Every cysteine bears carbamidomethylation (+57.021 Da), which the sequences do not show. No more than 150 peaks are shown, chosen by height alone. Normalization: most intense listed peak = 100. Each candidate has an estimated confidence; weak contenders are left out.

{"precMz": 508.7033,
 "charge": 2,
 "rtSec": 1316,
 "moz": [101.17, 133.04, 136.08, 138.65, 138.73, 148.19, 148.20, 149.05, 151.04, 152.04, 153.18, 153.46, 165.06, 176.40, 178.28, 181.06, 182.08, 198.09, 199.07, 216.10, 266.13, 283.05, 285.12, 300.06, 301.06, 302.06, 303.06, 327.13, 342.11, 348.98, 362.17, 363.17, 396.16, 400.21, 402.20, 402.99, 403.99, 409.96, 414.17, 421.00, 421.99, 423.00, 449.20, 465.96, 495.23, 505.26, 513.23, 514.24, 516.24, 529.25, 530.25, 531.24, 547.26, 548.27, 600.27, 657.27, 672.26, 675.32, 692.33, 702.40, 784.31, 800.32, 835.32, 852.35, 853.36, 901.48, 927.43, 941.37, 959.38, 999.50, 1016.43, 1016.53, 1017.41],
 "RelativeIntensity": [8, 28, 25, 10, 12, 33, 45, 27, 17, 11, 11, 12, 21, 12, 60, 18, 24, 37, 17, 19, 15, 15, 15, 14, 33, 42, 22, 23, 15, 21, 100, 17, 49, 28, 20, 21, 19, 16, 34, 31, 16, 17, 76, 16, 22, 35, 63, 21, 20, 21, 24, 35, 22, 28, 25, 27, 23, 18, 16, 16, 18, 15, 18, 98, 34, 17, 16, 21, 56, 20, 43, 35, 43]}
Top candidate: ESQSVSGCY (very high)
Mods: only the fixed ones
Calculated monoisotopic mass: 1015.3917 Da
Matched intensity: 40%
Cleavages seen: 6 of 8
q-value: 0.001
From protein: Heterogeneous nuclear ribonucleoprotein F (HNRNPF, P52597)
Residues: 393-401
Taxon: Homo sapiens
Residues whose order the peaks leave open: E1-S2, S6-G7
What each peak is: 182.08 -> y1 | 342.11 -> y2 | 672.26 -> y6 | 800.32 -> y7 | 784.31 -> z7 | 531.24 -> b5 | 835.32 -> b8 | 362.17 -> c3 | 449.20 -> c4 | 548.27 -> c5 | 692.33 -> c7 | 852.35 -> c8 | 199.07 -> b2-H2O | 327.13 -> b3-H2O | 414.17 -> b4-H2O | 513.23 -> b5-H2O | 600.27 -> b6-H2O | 547.26 -> c5-H | 402.20 -> SQSV internal | 133.04 -> Imm-C(cam) | 136.08 -> Imm-Y | 363.17 -> c3 iso1 | 514.24 -> b5-H2O iso1 | 853.36 -> c8 iso1

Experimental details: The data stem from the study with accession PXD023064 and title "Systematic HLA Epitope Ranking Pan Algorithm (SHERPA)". Sampled organism(s): Homo sapiens. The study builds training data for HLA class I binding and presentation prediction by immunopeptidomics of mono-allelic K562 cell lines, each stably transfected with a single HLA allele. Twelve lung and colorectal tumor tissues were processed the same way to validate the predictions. No digest: the peptides were measured without adding a protease. Mass spectrometer Orbitrap Fusion Lumos, fragmentation EThcD.